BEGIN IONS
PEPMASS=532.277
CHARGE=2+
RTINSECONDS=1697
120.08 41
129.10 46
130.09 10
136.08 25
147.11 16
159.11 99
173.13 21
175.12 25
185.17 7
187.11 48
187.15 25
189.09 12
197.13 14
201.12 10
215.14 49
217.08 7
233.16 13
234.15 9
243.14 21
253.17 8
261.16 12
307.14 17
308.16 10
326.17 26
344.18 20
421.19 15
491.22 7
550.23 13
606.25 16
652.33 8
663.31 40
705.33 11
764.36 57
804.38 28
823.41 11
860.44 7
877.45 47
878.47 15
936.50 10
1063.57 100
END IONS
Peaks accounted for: 147.11 -> y1 +K; 307.14 -> y2 +C[Carbamidomethyl]; 421.19 -> y3 +N; 550.23 -> y4 +E; 663.31 -> y5 +L; 764.36 -> y6 +T; 877.45 -> y7 +L; 187.11 -> b2 +SV; 129.10 -> y1-H2O; 130.09 -> y1-NH3; 159.11 -> a2; 326.17 -> TLE-H2O internal; 344.18 -> TLE internal
Peptide call: SVLTLENC[Carbamidomethyl]K (confidence 99%)
Mods: carbamidomethylation on C8
Chemical formula: C44H78N12O16S
Theoretical neutral mass: 1062.5379 Da
Explained intensity: 46%
Backbone bonds with an ion: 7 of 8
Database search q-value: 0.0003
Protein match: Secretory phospholipase A2 receptor (PLA2R1, Q13018)
Taxon: Homo sapiens
Precursor neutral mass: 1062.539 Da
Residues whose order the peaks leave open: S1-V2

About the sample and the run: The material is from Homo sapiens. Sample details: material: laser-microdissected glomeruli (FFPE kidney biopsy). The peptides come from proteins digested with trypsin.